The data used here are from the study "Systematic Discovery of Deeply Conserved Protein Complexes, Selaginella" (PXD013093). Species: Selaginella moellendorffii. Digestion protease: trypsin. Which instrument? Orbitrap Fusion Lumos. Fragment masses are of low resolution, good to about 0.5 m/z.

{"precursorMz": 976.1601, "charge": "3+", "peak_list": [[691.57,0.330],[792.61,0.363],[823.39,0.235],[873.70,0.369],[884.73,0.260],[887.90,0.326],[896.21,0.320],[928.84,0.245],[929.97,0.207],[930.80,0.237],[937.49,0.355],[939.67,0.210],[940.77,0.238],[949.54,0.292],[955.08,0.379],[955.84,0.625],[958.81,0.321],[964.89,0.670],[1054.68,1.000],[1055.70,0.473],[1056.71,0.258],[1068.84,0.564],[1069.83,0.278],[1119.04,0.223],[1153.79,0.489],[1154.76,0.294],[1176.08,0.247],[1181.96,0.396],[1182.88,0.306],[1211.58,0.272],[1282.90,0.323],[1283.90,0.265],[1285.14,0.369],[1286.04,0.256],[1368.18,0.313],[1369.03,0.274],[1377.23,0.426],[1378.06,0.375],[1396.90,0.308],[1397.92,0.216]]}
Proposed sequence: LKDAQNTLALLTTFNEVDM[+15.9949]TNAM[+15.9949]ALR
Confidence: 0.99
Chemical formula: C124H208N34O43S2 | Calculated mass: 2925.4576 Da | Cleavages seen: 11 of 25 | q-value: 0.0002
Peak annotations: 1054.68 [y9], 955.84 [b9], 1068.84 [b10], 1153.79 [y10], 1055.70 [y9 M+1], 1181.96 [b11], 873.70 [y15²⁺], 792.61 [y7], 937.49 [b17²⁺], 691.57 [y6], 887.90 [b16²⁺], 1282.90 [y11 or b12], 1396.90 [y12], 1182.88 [b11 M+1], 1154.76 [y10 M+1], 1069.83 [b10 M+1], 1211.58 [b22²⁺], 884.73 [b8], 1119.04 [b20²⁺], 1397.92 [y12 M+1], 939.67 [y8]